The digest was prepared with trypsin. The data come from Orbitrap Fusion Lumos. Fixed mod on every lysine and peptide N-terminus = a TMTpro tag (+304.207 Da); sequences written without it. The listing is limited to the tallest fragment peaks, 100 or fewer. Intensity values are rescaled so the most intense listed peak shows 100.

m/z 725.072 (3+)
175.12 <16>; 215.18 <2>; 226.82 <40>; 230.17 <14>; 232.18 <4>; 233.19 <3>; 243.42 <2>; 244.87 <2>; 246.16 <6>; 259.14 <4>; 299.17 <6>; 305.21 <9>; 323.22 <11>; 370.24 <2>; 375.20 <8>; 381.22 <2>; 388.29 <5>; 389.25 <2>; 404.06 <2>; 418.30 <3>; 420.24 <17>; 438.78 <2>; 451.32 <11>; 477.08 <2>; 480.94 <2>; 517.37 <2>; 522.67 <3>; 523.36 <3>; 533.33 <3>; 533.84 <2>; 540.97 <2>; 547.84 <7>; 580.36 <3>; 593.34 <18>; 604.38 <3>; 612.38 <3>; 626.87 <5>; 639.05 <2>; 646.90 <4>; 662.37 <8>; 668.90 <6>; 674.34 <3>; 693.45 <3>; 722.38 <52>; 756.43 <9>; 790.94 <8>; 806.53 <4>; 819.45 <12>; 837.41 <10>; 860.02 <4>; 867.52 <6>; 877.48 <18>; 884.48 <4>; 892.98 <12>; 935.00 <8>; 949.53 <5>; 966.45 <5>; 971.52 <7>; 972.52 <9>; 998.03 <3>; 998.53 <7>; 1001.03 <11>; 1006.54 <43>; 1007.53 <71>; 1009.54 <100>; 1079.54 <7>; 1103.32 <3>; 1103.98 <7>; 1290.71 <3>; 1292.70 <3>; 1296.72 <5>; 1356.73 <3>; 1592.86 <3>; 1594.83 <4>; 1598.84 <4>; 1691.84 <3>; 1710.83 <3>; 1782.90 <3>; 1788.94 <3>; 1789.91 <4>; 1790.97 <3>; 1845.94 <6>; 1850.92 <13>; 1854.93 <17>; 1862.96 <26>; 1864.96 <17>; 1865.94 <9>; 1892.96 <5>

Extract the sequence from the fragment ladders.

The precursor is at m/z 725.072, its charge is 3+, and its neutral mass is 2172.194 Da.

From a start of water plus a proton (19.018), the y ions read from the C-terminal end:
y1 175.12: +156.10 = R
y3 389.25: +214.13 = a gap, perhaps L/I + T
y5 593.34: +204.09 = a gap, perhaps F + G
y6 722.38: +129.04 = E
y7 837.41: +115.03 = D
y8 966.45: +129.04 = E
y9 1079.54: +113.09 = L/I
From the final y ion to the full peptide (MH+): 1093.66 = a gap (residues unknown)

Reading the b ions from the N-terminus, with a proton (1.007) as the start:
b1 420.24: +419.23 = D with the terminal +304.21
b2 533.33: +113.09 = L/I
b3 662.37: +129.04 = E

Given the precursor mass, the b ion at 662.37 and the y ion at 1079.54 break bonds that are 432.30 apart: K(+304.21)

These singly charged ions give only part of the sequence: DLEKLEDE{204.09}{214.13}R. I and L are not distinguished.

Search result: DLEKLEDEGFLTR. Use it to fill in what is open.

GF weighs 204.090, for the gap of 204.09.
LT weighs 214.132, for the gap of 214.13.
The whole peptide comes to 2172.192 Da, against 2172.194 measured.

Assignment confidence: 99%
Explained peaks: 175.12 y_1, 389.25 y_3, 593.34 y_5, 722.38 y_6, 837.41 y_7, 966.45 y_8, 1079.54 y_9, 756.43 y_10 2+, 877.48 y_12 2+, 420.24 b_1, 533.33 b_2, 662.37 b_3, 547.84 b_4 2+, 604.38 b_5 2+, 668.90 b_6 2+, 790.94 b_8 2+, 819.45 b_9 2+, 892.98 b_10 2+, 949.53 b_11 2+, 259.14 y_2-NH3, 305.21 cleaved tag